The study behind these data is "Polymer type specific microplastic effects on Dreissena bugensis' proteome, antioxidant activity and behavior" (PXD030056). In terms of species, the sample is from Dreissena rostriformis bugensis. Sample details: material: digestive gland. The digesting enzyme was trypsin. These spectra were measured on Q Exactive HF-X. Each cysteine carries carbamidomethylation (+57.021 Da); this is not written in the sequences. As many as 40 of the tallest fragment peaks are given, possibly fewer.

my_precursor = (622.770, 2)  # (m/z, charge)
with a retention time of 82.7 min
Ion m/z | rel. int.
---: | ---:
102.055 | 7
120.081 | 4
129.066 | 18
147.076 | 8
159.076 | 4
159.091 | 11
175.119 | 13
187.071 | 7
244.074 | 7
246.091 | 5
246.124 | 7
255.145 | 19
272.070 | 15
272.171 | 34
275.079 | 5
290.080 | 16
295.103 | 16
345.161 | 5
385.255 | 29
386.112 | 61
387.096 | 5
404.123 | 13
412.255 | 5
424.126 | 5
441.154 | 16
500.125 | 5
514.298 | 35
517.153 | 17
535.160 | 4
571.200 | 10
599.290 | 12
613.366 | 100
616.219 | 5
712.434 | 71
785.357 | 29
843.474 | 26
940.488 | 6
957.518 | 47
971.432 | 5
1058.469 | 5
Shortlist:
* GESWGEGGYFR	0.90
Modifications: none | Calculated mass: 1243.5258 Da | Explained intensity: 14% | Bonds covered: 5 of 10 | Precursor neutral mass: 1243.525 Da | Peptide ends: one end was not made by the enzyme | Stretches of unproven order: G1-E2, G5-E6, G7-F10
Fragment assignments:
175.119  y1 +R
599.290  y5
785.357  y7 +GE
971.432  y8 +W
1058.469  y9 +S
187.071  b2 +GE
159.076  a2
102.055  imm(E)
120.081  imm(F)
159.091  imm(W)